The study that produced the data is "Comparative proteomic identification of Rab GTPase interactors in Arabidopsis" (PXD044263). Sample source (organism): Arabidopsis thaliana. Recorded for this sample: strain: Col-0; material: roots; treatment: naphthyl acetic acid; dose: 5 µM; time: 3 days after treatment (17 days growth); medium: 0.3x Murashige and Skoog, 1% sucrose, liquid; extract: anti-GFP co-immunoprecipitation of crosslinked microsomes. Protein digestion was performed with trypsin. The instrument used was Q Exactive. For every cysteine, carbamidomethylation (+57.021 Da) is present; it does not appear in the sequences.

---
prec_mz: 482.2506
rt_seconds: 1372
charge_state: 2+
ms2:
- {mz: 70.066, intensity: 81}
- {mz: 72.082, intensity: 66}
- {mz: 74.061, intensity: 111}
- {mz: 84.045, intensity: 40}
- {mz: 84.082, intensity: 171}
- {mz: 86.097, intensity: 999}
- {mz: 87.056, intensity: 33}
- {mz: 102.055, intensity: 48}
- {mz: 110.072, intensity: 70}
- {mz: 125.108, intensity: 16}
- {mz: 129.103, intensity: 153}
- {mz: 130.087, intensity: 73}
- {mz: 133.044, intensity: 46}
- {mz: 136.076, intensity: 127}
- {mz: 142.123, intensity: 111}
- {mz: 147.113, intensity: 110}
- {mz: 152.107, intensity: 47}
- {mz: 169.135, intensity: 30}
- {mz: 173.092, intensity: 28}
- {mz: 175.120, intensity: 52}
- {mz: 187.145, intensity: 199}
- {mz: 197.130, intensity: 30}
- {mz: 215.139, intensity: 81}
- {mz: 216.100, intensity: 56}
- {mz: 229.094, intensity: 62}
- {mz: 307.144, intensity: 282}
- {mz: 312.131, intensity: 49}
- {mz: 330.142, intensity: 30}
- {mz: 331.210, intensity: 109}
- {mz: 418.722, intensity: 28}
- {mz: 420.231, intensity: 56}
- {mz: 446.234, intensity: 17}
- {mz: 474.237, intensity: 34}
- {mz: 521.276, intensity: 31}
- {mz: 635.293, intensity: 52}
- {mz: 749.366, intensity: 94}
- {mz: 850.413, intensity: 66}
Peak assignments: y1 +K 147.113, y2 +C 307.144, y3 +I 420.231, y4 +T 521.276, y6 +NN 749.366, y7 +T 850.413, b2 +LT 215.139, y1-H2O 129.103, y1-NH3 130.087, b2-H2O 197.130, a2 187.145, internal-TN 216.100, internal-NN 229.094, internal-TNN-H2O 312.131, internal-TNN 330.142, imm(T) 74.061, imm(K-NH3) 84.082, imm(L/I) 86.097, imm(N) 87.056, imm(C(cam)) 133.044
Assignment: LTNNTICK, 99%
PTMs: only the fixed ones; Formula: C39H70N12O14S; Calculated mass: 962.4855 Da; Error: +1.2 ppm; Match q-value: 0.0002; Order taken from the database: none